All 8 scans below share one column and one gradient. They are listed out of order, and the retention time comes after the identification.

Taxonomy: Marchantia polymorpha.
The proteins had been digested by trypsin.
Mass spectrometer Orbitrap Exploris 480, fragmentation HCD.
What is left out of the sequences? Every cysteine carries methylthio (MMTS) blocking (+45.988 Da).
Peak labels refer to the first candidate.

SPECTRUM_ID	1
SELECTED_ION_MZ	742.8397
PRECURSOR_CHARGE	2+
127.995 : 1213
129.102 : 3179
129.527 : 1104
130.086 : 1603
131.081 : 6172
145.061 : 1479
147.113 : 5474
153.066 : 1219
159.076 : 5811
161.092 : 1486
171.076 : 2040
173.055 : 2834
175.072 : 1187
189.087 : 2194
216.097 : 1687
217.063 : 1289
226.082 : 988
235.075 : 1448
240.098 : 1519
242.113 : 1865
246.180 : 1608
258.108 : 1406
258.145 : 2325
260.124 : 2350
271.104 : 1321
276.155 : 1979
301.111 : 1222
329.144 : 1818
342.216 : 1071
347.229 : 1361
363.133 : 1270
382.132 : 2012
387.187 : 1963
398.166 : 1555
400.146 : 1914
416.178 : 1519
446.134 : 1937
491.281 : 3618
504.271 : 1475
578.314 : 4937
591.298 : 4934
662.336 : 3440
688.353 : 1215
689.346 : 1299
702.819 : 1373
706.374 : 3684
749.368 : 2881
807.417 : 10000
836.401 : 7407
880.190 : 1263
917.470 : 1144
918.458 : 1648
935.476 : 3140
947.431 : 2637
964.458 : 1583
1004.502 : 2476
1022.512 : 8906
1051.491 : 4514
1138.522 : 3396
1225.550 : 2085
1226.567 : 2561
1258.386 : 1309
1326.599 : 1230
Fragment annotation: 836.401 is y8 | 131.081 is a2 | 159.076 is b2 | 147.113 is y1 | 591.298 is y5 | 1051.491 is y10 | 662.336 is y6 | 1138.522 is y11 | 129.102 is y1-H2O | 749.368 is y7 | 947.431 is y9-NH3 | 260.124 is b3 | 258.145 is y2-H2O | 189.087 is internal-TS | 1225.550 is y12 | 171.076 is internal-TS-H2O | 276.155 is y2 | 387.187 is y3-H2O | 242.113 is b3-H2O | 329.144 is b4-H2O | 216.097 is internal-SQ | 130.086 is y1-NH3 | 964.458 is y9 | 416.178 is b5-H2O | 161.092 is internal-TS-CO | 504.271 is y4 | 1326.599 is y13 | 175.072 is internal-SS
First choice: SATSSSQSSASVEEK
Estimated probability: 0.99
Elution time: 19.7 minutes

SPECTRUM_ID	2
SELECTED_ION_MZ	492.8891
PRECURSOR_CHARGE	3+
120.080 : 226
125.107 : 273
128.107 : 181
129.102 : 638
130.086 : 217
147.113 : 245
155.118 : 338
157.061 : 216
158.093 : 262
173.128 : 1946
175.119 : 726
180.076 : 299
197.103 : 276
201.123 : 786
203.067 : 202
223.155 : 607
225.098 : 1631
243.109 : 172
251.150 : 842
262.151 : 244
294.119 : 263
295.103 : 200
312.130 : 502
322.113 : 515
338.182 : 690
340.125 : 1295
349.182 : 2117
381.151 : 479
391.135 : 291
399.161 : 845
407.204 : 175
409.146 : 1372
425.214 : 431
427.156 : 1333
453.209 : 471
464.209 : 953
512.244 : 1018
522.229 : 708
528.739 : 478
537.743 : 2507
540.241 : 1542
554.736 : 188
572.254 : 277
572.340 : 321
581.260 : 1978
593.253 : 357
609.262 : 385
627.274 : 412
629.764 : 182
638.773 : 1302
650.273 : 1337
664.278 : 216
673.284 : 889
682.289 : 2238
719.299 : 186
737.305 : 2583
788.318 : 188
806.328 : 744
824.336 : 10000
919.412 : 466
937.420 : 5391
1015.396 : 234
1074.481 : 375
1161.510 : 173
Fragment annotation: 824.336 is y8 | 937.420 is y9 | 737.305 is y7 | 537.743 is y10^2 | 682.289 is y13^2 | 349.182 is y3 | 581.260 is y11^2 | 173.128 is a2 | 225.098 is internal-SH | 540.241 is b5 | 650.273 is y6 | 427.156 is internal-SN[+0.9840]SH | 638.773 is y12^2 | 340.125 is internal-N[+0.9840]SH | 512.244 is a5 | 464.209 is y4 | 673.284 is y13-H2O^2 | 251.150 is internal-HL | 201.123 is b2 | 806.328 is y8-H2O | 175.119 is y1 | 522.229 is b5-H2O | 338.182 is internal-SHL | 223.155 is internal-HL-CO | 322.113 is internal-N[+0.9840]SH-H2O | 528.739 is y10-H2O^2 | 453.209 is internal-N[+0.9840]SHL | 919.412 is y9-H2O | 425.214 is internal-SHLS | 1074.481 is y10 | 593.253 is y5 | 572.254 is y11-H2O^2 | 197.103 is internal-SH-CO | 158.093 is y1-NH3 | 262.151 is y2 | 203.067 is internal-SN[+0.9840] | 719.299 is y7-H2O | 629.764 is y12-H2O^2 | 1161.510 is y11
First choice: LSN[+0.9840]SHLSSGEDSSR
Estimated probability: 0.99
Elution time: 27.7 minutes

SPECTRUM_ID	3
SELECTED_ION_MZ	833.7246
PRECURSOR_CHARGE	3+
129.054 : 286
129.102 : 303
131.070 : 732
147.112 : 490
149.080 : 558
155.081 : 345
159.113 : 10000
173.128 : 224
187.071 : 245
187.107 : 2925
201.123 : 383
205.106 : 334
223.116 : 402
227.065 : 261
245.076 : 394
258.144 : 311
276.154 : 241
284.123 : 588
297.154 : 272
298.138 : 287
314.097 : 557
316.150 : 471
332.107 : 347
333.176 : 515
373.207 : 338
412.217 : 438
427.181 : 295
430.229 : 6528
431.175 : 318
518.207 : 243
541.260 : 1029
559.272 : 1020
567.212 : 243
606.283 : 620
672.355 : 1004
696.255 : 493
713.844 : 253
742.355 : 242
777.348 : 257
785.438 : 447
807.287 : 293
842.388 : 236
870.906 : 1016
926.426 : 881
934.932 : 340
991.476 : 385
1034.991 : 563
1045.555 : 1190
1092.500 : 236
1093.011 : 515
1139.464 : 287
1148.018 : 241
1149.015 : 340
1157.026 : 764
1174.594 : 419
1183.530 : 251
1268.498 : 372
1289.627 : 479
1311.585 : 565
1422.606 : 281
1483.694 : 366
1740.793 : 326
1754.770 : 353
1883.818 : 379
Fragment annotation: 159.113 is a2 | 430.229 is y4 | 187.107 is b2 | 1045.555 is y9 | 541.260 is y5-H2O | 559.272 is y5 | 870.906 is y16^2 | 672.355 is y6 | 926.426 is y17-NH3^2 | 1157.026 is y21^2 | 284.123 is internal-EPG | 1034.991 is y19^2 | 314.097 is internal-EDS-H2O | 333.176 is y3 | 1093.011 is y20^2 iso1 | 147.112 is y1 | 1289.627 is y11 | 316.150 is b3 | 785.438 is y7 | 412.217 is y4-H2O | 1174.594 is y10 | 245.076 is internal-ED | 991.476 is y18^2 | 201.123 is internal-SL | 1483.694 is y13 | 332.107 is internal-EDS | 155.081 is internal-PG | 934.932 is y17^2 | 1740.793 is y16 | 431.175 is b4 | 258.144 is y2-H2O | 129.102 is y1-H2O | 298.138 is b3-H2O | 227.065 is internal-ED-H2O | 713.844 is y12^2 | 187.071 is internal-EG | 518.207 is b5 | 742.355 is y13^2 | 276.154 is y2 | 1148.018 is y21-H2O^2 | 1092.500 is y20^2 | 842.388 is y15^2 | 173.128 is internal-SL-CO
First choice: SVEDSLQGAEGHDEPYIIEPGEK
Estimated probability: 0.99
Elution time: 78.7 minutes

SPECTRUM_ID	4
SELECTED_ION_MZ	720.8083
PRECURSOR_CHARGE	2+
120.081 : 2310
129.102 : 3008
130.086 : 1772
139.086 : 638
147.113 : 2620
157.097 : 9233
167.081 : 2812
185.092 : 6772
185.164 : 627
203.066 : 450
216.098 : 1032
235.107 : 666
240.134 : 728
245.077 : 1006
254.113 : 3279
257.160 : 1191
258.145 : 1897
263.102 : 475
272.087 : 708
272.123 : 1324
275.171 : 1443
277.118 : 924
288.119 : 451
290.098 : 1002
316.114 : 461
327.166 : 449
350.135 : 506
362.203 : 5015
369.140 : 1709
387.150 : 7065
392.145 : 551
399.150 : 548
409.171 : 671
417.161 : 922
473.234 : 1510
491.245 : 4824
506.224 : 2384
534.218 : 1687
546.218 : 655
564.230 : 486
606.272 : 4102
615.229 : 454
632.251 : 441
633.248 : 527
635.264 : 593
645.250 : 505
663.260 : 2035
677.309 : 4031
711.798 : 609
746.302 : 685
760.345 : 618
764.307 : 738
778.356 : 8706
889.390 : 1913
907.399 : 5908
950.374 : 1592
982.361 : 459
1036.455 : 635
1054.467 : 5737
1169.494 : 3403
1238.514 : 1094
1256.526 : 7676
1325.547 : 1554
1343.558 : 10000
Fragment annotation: 1343.558 is y12 | 157.097 is a2 | 778.356 is y7 | 1256.526 is y11 | 387.150 is b4 | 185.092 is b2 | 907.399 is y8 | 1054.467 is y9 | 362.203 is y3 | 491.245 is y4 | 606.272 is y5 | 677.309 is y6 | 1169.494 is y10 | 254.113 is b3-H2O | 129.102 is y1-H2O | 167.081 is b2-H2O | 147.113 is y1 | 506.224 is a5 | 120.081 is F immonium | 663.260 is b6 | 889.390 is y8-H2O | 258.145 is y2-NH3 | 130.086 is y1-NH3 | 369.140 is b4-H2O | 534.218 is b5 | 950.374 is b9 | 1325.547 is y12-H2O | 473.234 is y4-H2O | 275.171 is y2 | 272.123 is b3 | 257.160 is y2-H2O | 1238.514 is y11-H2O | 216.098 is internal-SQ | 245.077 is internal-DE | 290.098 is internal-SSD | 277.118 is internal-FE | 417.161 is internal-ETAD | 764.307 is b7 | 272.087 is internal-SSD-H2O | 746.302 is b7-H2O | 235.107 is internal-DF-CO | 1036.455 is y9-H2O | 760.345 is y7-H2O | 711.798 is parent-H2O^2 | 635.264 is a6 | 392.145 is internal-DFE | 350.135 is internal-SDF | 645.250 is b6-H2O | 263.102 is internal-DF | 316.114 is internal-ADE | 288.119 is internal-TAD | 203.066 is internal-SD
First choice: PSSDFETADESQK
Estimated probability: 0.99
Elution time: 37.0 minutes

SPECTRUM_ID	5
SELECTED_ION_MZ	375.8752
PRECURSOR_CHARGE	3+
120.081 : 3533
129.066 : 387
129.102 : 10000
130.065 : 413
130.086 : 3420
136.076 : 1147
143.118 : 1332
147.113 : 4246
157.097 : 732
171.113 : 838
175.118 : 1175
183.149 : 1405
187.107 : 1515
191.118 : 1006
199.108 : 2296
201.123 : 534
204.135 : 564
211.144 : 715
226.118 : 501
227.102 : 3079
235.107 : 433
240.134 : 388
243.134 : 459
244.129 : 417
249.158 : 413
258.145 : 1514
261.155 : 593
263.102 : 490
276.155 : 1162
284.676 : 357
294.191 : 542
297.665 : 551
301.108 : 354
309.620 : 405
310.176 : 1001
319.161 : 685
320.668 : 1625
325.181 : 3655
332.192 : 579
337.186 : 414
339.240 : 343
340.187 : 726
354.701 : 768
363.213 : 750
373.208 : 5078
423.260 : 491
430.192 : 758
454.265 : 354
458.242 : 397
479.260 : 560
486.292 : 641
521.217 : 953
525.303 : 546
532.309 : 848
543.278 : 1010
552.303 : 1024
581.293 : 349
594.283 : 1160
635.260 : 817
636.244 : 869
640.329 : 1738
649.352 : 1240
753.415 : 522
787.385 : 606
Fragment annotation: 129.102 is y1-H2O | 373.208 is y3 | 147.113 is y1 | 130.086 is y1-NH3 | 640.329 is b6 | 320.668 is b6^2 | 187.107 is y3^2 | 258.145 is y2-H2O | 183.149 is a2 | 276.155 is y2 | 430.192 is internal-KDAD | 340.187 is internal-LPE | 211.144 is b2 | 486.292 is y4 | 787.385 is y7 | 525.303 is b5 | 753.415 is b7 | 458.242 is y8^2 | 454.265 is b4 | 339.240 is b3
First choice: PLKDADLPEK
Estimated probability: 0.99
Elution time: 32.9 minutes

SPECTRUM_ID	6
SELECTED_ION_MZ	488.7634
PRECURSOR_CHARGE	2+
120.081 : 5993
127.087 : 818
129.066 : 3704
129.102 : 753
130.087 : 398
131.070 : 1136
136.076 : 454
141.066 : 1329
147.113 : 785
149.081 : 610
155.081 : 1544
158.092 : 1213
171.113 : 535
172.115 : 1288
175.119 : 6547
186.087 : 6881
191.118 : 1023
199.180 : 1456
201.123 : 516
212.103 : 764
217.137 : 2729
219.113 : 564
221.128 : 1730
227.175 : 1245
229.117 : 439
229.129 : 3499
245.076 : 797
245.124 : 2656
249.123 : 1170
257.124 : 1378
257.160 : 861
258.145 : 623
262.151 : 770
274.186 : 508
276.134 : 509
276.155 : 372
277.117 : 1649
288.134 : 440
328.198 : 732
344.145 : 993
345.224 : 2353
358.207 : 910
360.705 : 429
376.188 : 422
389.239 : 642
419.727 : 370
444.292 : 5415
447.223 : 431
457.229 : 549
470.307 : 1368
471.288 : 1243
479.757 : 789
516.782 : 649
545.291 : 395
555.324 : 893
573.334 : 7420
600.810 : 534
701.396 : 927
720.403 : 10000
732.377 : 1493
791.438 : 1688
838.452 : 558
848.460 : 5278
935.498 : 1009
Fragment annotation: 720.403 is y6 | 573.334 is y5 | 186.087 is b3 | 175.119 is y1 | 120.081 is F immonium | 444.292 is y4 | 848.460 is y8 | 129.066 is b2 | 229.129 is a4 | 345.224 is y3 | 791.438 is y7 | 277.117 is internal-FE | 257.124 is b4 | 158.092 is a3 | 249.123 is internal-FE-CO | 191.118 is internal-AF-CO | 555.324 is y5-H2O | 257.160 is y2-NH3 | 479.757 is parent-H2O^2 | 328.198 is y3-NH3 | 219.113 is internal-AF | 171.113 is internal-VA | 201.123 is internal-EV-CO | 276.134 is internal-GAF | 274.186 is y2 | 229.117 is internal-EV | 447.223 is internal-AFEV | 360.705 is y6^2 | 376.188 is internal-FEV
First choice: GAGAFEVAVR
Estimated probability: 0.99
Elution time: 58.3 minutes

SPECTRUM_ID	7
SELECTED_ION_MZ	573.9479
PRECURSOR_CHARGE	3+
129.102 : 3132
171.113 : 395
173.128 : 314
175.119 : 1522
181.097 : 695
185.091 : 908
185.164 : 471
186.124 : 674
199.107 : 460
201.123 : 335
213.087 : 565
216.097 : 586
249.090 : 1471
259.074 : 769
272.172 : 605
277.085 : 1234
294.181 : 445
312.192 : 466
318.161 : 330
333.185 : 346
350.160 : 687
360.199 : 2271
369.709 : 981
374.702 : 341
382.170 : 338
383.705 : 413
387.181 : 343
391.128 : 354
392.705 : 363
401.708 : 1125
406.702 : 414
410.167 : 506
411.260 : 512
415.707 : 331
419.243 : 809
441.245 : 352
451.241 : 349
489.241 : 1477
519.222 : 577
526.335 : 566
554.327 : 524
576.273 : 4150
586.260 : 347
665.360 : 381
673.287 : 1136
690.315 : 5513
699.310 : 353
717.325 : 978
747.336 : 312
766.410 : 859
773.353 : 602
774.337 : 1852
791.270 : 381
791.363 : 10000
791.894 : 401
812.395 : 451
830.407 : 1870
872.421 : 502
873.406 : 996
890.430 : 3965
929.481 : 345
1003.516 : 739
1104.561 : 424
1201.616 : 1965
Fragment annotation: 791.363 is y7 | 690.315 is y6 | 576.273 is y5 | 890.430 is y8 | 360.199 is y3 | 1201.616 is y11 | 830.407 is b8 | 774.337 is y7-NH3 | 175.119 is y1 | 489.241 is y4 | 249.090 is a2 | 277.085 is b2 | 673.287 is y6-NH3 | 873.406 is y8-NH3 | 717.325 is b7 | 766.410 is b8-CH4SO | 259.074 is b2-H2O | 1003.516 is y9 | 181.097 is internal-PT-H2O | 350.160 is b7-H2O^2 | 186.124 is internal-GK | 216.097 is internal-TN | 519.222 is b5 | 213.087 is b2-CH4SO | 411.260 is internal-PTIV | 872.421 is y8-H2O | 312.192 is internal-PTI | 199.107 is internal-PT | 812.395 is b8-H2O | 294.181 is internal-PTI-H2O | 1104.561 is y10 | 406.702 is b8-H2O^2 | 171.113 is internal-PT-CO | 665.360 is y12^2 | 391.128 is b4 | 699.310 is b7-H2O | 929.481 is b9 | 387.181 is y7-H2O^2 | 201.123 is internal-VT | 415.707 is b8^2 | 173.128 is internal-VT-CO
First choice: M[+15.9949]EGGKPTIVTNSEGQR
Estimated probability: 0.99
Elution time: 28.7 minutes

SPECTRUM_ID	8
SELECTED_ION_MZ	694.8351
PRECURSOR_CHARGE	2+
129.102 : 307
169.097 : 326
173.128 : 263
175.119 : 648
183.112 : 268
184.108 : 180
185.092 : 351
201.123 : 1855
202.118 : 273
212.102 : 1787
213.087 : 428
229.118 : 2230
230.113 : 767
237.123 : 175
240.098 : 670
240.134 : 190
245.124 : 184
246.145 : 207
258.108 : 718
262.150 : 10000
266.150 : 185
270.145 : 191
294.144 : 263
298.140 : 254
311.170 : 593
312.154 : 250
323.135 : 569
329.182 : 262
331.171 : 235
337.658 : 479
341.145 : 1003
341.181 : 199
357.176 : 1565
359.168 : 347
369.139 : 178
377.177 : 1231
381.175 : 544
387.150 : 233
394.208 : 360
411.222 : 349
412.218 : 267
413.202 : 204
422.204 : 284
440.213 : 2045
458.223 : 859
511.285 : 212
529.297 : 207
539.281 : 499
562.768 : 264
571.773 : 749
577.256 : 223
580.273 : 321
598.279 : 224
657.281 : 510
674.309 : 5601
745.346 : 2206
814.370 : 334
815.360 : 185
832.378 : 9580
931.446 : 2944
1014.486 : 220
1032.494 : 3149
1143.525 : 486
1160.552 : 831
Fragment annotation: 262.150 is y2 | 832.378 is y8 | 674.309 is y6 | 1032.494 is y10 | 931.446 is y9 | 229.118 is b2 | 745.346 is y7 | 440.213 is b4-H2O | 201.123 is a2 | 212.102 is internal-QT-H2O | 357.176 is b3 | 377.177 is y3 | 458.223 is b4 | 1160.552 is y11 | 230.113 is internal-QT | 571.773 is y11-H2O^2 | 258.108 is internal-EQ | 240.098 is internal-EQ-H2O | 175.119 is y1 | 657.281 is y6-NH3 | 539.281 is b5-H2O | 1143.525 is y11-NH3 | 337.658 is y6^2 | 359.168 is y3-H2O | 814.370 is y8-H2O | 169.097 is internal-AP | 202.118 is internal-QT-CO | 329.182 is a3 | 298.140 is internal-PAE | 577.256 is y5 | 1014.486 is y10-H2O | 240.134 is internal-APA | 245.124 is y2-NH3
First choice: VEQTVSAPAEN[+0.9840]SR
Estimated probability: 0.99
Elution time: 34.0 minutes